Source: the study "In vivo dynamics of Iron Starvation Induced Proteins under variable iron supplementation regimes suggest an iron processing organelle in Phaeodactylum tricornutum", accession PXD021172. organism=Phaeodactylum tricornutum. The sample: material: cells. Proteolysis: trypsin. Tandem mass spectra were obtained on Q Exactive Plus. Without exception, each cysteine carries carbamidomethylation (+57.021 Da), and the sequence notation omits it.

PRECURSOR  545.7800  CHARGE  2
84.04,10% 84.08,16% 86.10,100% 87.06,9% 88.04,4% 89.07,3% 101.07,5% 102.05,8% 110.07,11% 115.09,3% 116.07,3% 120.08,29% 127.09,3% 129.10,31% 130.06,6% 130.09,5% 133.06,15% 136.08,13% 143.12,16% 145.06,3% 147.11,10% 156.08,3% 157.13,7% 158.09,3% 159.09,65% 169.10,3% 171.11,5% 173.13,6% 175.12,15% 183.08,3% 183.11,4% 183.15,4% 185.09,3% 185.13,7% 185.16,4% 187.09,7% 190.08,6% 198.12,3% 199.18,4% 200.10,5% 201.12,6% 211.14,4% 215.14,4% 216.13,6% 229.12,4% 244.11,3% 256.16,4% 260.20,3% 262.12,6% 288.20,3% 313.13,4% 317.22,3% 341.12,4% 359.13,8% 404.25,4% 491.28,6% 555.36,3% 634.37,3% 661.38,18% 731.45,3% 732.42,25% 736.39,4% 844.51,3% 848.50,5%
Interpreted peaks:
  147.11 y1+
  260.20 y2+
  317.22 y3+
  404.25 y4+
  491.28 y5+
  661.38 y7+
  732.42 y8+
  359.13 b3+
  129.10 y1-H2O+
  130.09 y1-NH3+
  341.12 b3-H2O+
  88.04 a1+
  145.06 a2+
  143.12 int(GL-CO)
  171.11 int(GL)
  173.13 int(LS-CO)
  183.11 int(LS-H2O)
  201.12 int(LS)
  244.11 int(GW)
  84.08 Imm-K-NH3
  86.10 Imm-L/I
  159.09 Imm-W
Sequences that fit:
* DGWAGLSSGLK, probability 99%
Intensity explained: 58%; Cleavages seen: 7 of 10; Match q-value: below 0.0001; Protein match: J domain-containing protein (PTTT1_LOCUS42844, A0A8J9TB96); Protein's organism: Phaeodactylum tricornutum; Precursor neutral mass: 1089.545 Da; Order not fixed by the main ion series: D1-W3, G5-L6